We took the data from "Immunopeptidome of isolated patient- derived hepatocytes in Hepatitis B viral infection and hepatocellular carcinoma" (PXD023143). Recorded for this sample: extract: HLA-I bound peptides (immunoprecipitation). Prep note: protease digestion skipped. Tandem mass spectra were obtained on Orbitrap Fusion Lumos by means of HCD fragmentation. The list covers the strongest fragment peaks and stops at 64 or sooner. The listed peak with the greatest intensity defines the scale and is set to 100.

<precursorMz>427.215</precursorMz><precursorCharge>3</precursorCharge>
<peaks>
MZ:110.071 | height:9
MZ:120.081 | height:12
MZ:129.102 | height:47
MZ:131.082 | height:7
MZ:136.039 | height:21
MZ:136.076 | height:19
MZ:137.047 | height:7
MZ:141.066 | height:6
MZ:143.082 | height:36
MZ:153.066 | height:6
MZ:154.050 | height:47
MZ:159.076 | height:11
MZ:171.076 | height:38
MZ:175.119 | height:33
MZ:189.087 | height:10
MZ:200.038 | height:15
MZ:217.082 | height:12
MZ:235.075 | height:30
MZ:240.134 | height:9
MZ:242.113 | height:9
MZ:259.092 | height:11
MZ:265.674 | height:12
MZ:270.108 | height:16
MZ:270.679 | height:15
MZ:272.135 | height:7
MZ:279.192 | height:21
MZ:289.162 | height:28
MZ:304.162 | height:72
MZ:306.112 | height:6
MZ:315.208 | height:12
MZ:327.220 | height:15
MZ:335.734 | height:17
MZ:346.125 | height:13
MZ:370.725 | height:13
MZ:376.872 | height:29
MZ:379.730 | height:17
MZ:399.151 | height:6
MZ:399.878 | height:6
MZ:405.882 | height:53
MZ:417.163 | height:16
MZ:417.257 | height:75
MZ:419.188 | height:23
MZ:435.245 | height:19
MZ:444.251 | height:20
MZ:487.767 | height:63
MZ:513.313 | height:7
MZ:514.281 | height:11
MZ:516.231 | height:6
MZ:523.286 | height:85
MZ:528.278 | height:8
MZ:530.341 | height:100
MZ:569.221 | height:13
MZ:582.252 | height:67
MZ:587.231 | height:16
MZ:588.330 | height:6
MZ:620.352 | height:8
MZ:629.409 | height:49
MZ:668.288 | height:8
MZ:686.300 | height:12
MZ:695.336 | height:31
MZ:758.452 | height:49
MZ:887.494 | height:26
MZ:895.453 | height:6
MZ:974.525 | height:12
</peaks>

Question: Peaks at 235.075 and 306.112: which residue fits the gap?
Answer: A gap of 71.037 fits alanine (A), residue mass 71.037.

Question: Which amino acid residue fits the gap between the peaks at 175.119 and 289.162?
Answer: The spacing of 114.043 matches asparagine (N), whose residue mass is 114.043.

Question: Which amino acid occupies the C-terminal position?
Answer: Arginine, R.

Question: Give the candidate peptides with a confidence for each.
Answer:
1. SM(+15.99)ASEEVLKNR, 99%

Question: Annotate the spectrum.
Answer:
y4: 530.341
y9(2+): 523.286
y3: 417.257
y8(2+): 487.767
precursor-CH4SO(3+): 405.882
y6: 758.452
y5: 629.409
b2-CH4SO: 171.076
y1: 175.119
b2: 235.075
y2: 289.162
y7: 887.494
y7(2+): 444.251
y7-H2O(2+): 435.245
y6(2+): 379.730
b6-CH4SO: 587.231
internal ASEE: 417.163
internal SEE: 346.125
y6-H2O(2+): 370.725
y5(2+): 315.208
y8: 974.525
internal SE: 217.082
y4(2+): 265.674
b7-CH4SO: 686.300
y9-H2O(2+): 514.281
internal EE: 259.092
internal AS: 159.076
internal SE-CO: 189.087
b3-CH4SO: 242.113
y4-NH3: 513.313
internal AS-CO: 131.082
y2-NH3: 272.135
internal AS-H2O: 141.066
b3: 306.112
Likely also present: KQKSILYDER, charge 3, m/z 427.24; its peaks: y2 304.162, y3 419.188, y4 582.252, y5 695.336, y7 895.453